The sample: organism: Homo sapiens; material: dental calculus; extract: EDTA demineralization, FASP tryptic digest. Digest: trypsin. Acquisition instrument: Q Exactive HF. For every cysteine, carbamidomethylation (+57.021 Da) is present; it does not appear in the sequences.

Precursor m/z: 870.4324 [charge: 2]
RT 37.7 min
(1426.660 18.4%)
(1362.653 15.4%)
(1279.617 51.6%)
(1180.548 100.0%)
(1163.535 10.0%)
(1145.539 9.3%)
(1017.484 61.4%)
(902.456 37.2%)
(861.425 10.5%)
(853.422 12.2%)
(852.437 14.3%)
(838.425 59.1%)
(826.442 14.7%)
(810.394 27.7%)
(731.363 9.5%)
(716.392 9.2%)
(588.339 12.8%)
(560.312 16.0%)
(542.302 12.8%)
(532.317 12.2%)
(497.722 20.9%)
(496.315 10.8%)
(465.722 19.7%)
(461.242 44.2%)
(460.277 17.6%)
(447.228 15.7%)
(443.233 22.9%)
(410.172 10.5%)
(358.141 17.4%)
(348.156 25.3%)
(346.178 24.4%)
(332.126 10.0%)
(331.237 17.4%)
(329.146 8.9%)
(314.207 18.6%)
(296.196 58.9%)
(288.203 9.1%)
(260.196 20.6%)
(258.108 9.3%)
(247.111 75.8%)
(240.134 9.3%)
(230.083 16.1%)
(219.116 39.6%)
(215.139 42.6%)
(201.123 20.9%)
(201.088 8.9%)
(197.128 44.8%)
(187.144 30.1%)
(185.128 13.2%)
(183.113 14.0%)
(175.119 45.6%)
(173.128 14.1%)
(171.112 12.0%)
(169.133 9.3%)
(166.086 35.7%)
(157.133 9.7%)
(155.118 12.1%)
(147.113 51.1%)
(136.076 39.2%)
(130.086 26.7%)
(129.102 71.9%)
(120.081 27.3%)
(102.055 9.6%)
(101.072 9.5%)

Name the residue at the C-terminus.
Lysine [K].

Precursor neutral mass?
1738.850 Da, which is the difference m/z − 1.00728 multiplied by 2.

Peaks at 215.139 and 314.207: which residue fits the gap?
The distance between the peaks is 99.068, which fits the residue mass of valine (V), 99.068.

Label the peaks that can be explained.
y1 +K 147.113 | y2 +I 260.196 | y3 +A 331.237 | y4 +E 460.277 | y5 +Q 588.339 | y6 +Q 716.392 | y8 +GE 902.456 | y9 +N[Deamidated] 1017.484 | y10 +Y 1180.548 | y11 +V 1279.617 | y12 +M[Oxidation] 1426.660 | b2 +LT 215.139 | b3 +V 314.207 | b4 +M[Oxidation] 461.242 | b5 +V 560.312 | y1-H2O 129.102 | y1-NH3 130.086 | y12-CH4SO 1362.653 | b2-H2O 197.128 | b3-H2O 296.196 | b4-H2O 443.233 | b5-CH4SO 496.315 | b5-H2O 542.302 | a2 187.144 | a5 532.317 | parent-CH4SO++ 838.425 | parent-H2O++ 861.425 | AI-CO internal 157.133 | TV-CO internal 173.128 | TV-H2O internal 183.113 | AI internal 185.128 | EA internal 201.088 | TV internal 201.123 | VM[Oxidation]-CO internal 219.116 | VM[Oxidation] internal 247.111 | EQ internal 258.108 | QEA internal 329.146 | VM[Oxidation]V internal 346.178 | TVM[Oxidation] internal 348.156 | M[Oxidation]VY internal 410.172 | TVM[Oxidation]V internal 447.228 | immonium Q 101.072 | immonium E 102.055 | immonium Y 136.076

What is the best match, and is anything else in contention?
LTVM[Oxidation]VYN[Deamidated]GEQQEAIK
Match probability: 0.99

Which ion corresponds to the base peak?
m/z: 1180.548 | Ion: y10 | Description: the last 10 residues (YNGEQQEAIK), charge 1+

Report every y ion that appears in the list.
y1, y2, y3, y4, y5, y6, y8, y9, y10, y11 and y12.